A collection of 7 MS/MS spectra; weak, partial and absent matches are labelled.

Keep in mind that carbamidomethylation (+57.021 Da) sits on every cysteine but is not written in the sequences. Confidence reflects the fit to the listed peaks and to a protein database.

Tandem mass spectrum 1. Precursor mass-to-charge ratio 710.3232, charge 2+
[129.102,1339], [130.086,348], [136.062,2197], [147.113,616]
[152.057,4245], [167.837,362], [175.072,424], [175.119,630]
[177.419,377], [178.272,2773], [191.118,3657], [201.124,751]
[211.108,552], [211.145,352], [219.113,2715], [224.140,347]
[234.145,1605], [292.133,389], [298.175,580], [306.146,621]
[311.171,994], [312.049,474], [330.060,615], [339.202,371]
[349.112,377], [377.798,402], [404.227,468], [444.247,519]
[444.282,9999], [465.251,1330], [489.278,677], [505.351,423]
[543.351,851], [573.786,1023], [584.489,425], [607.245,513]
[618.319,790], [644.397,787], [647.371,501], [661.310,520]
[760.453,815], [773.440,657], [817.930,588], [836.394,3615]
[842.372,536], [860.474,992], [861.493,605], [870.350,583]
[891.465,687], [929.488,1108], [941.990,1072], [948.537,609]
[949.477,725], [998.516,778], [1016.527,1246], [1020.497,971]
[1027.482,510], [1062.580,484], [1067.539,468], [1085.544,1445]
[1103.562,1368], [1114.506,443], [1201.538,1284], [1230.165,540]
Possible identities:
1) AFSSS[Phospho]SETVPLSK - probable, 90%
2) AFSSSS[Phospho]ETVPLSK - outside chance, 5%
Elemental formula: C58H95N14O25P; Backbone bonds with an ion: 9 of 12
Ion assignments under the best match:
- y1-H2O, 129.102
- y1-NH3, 130.086
- y1, 147.113
- int(SS), 175.072
- a2, 191.118
- int(TV), 201.124
- int(PL), 211.145
- b2, 219.113
- y2, 234.145
- int(TVP), 298.175
- b3, 306.146
- y4, 444.282
- y9-H3PO4 2+, 465.251
- y5, 543.351
- y6, 644.397
- y7, 773.440
- y8, 860.474
- y9-H3PO4, 929.488
- y10-H3PO4, 1016.527
- y11-H3PO4, 1103.562
- y10, 1114.506
- y11, 1201.538

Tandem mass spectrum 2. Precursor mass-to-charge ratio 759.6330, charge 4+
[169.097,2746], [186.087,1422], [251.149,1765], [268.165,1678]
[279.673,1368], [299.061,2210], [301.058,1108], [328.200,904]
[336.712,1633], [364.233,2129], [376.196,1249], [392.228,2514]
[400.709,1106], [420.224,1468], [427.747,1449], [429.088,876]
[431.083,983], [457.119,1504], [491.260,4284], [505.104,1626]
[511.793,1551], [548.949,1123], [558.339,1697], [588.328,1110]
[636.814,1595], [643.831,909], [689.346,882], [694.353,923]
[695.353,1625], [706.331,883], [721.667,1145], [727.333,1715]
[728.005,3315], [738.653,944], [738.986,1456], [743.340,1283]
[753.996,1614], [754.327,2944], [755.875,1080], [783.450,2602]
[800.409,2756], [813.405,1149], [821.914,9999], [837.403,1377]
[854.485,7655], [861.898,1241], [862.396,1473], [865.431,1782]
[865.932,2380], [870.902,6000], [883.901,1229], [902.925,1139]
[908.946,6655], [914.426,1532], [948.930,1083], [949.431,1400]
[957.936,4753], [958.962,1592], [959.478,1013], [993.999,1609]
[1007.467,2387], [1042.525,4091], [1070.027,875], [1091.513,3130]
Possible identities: unidentified

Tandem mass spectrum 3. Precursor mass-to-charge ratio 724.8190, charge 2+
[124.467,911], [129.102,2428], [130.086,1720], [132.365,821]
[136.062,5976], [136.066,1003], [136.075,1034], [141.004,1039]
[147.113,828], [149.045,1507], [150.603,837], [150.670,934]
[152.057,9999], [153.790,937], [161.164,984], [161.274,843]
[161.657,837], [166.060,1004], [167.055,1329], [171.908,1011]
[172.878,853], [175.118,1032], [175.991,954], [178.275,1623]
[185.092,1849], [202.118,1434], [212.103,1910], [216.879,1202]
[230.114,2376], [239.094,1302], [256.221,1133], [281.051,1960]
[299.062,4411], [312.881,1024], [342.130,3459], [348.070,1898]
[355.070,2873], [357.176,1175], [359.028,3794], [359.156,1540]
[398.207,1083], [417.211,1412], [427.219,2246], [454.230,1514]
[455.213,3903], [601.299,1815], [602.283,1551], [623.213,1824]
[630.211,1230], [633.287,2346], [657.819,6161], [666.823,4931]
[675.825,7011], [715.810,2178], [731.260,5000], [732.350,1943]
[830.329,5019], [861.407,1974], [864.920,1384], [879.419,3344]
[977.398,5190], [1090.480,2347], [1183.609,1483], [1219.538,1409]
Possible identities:
1) QTELFVTDNSS[Phospho]K - favoured, 70%
2) QTELFVTDNS[Phospho]SK - outside chance, 30%
Ion assignments under the best match:
- y1-H2O, 129.102
- y1-NH3, 130.086
- y1, 147.113
- a2, 202.118
- b2-H2O, 212.103
- b2, 230.114
- b3-NH3, 342.130
- b3, 359.156
- y4-H3PO4, 417.211
- b4-H2O, 454.230
- b4-NH3, 455.213
- b5-H2O, 601.299
- b5-NH3, 602.283
- y5, 630.211
- y6-H3PO4, 633.287
- parent-H3PO4 2+, 675.825
- parent-H2O 2+, 715.810
- y6, 731.260
- y7-H3PO4, 732.350
- y7, 830.329
- y8-H3PO4, 879.419
- y8, 977.398
- y9, 1090.480

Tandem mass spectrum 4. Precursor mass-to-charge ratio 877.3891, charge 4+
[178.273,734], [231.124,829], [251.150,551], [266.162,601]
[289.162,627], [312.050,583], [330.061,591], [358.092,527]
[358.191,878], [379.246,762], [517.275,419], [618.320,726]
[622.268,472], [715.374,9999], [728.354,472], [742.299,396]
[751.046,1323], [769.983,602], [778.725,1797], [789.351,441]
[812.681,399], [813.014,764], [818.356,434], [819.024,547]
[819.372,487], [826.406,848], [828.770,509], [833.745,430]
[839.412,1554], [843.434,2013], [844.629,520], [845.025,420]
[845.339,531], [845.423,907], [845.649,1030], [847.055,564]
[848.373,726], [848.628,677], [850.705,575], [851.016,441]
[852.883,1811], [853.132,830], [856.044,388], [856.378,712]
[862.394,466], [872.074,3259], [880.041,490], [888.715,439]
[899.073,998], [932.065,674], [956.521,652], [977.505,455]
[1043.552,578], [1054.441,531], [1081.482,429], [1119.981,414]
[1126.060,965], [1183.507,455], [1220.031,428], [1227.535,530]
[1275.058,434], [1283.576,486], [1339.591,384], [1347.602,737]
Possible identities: unidentified

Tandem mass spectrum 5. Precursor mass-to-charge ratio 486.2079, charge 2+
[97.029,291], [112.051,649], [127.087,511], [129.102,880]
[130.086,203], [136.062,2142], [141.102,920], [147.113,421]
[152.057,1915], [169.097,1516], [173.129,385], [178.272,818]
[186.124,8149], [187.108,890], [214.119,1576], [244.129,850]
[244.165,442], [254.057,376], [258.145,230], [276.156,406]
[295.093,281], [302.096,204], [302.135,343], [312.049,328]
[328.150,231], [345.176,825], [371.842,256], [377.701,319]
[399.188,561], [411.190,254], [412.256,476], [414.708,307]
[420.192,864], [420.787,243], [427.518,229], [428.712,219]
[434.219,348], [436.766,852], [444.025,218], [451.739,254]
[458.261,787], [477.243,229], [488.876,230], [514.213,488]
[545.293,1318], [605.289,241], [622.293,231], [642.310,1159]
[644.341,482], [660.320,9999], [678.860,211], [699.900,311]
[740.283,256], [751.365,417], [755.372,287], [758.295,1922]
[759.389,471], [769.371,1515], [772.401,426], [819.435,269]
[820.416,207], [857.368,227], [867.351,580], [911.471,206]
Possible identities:
1) NVDSLS[Phospho]EK - probable, 95%
Elemental formula: C36H63N10O19P; Backbone bonds with an ion: 4 of 7
Ion assignments:
- y1-H2O, 129.102
- y1-NH3, 130.086
- y1, 147.113
- a2, 186.124
- b2, 214.119
- y2-H2O, 258.145
- y2, 276.156
- int(VDS), 302.135
- y3-H3PO4, 345.176
- y4-H3PO4, 458.261
- y5-H3PO4, 545.293
- y6-H3PO4, 660.320
- y6-H2O, 740.283
- y6, 758.295
- y7-H3PO4, 759.389
- y7, 857.368

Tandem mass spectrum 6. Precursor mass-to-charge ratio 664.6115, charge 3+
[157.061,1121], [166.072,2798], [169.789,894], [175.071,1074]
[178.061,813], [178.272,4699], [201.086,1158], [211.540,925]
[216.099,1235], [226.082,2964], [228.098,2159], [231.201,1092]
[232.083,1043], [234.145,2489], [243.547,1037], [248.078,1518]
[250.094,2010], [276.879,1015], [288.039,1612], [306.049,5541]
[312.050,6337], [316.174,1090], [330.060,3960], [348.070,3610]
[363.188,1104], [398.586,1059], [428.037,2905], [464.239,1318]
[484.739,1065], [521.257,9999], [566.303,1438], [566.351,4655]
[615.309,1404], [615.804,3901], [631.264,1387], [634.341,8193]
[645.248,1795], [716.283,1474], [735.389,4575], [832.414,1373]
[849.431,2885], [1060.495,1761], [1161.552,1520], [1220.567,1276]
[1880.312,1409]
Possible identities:
1) SSAES[Phospho]SNATNNNTLGTESK - uncertain, 40%
2) SSAESS[Phospho]NATNNNTLGTESK - outside chance, 35%
3) SS[Phospho]AESSNATNNNTLGTESK - outside chance, 15%
4) S[Phospho]SAESSNATNNNTLGTESK - outside chance, 10%
Ion assignments under the best match:
- b2-H2O, 157.061
- b2, 175.071
- b3-H2O, 228.098
- y2, 234.145
- y3, 363.188
- y4, 464.239
- y5, 521.257
- y6, 634.341
- b7-H3PO4, 645.248
- b8-H3PO4, 716.283
- y7, 735.389
- y8, 849.431
- y10-NH3, 1060.495

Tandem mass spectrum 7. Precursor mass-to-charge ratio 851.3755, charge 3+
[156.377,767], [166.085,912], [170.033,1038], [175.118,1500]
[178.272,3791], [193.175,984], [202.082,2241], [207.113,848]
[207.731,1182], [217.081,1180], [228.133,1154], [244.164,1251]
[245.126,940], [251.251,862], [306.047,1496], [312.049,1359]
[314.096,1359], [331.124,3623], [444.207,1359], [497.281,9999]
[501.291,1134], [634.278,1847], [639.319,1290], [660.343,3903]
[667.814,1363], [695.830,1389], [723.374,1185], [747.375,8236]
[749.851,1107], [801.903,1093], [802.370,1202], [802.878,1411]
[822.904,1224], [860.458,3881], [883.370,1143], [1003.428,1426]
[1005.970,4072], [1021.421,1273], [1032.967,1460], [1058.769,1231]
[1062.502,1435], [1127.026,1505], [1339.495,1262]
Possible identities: no confident match

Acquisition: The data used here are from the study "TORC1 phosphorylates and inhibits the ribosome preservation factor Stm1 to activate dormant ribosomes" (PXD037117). Species listed for the study: Saccharomyces cerevisiae and Homo sapiens. The mass spectrometer was Orbitrap Fusion Lumos.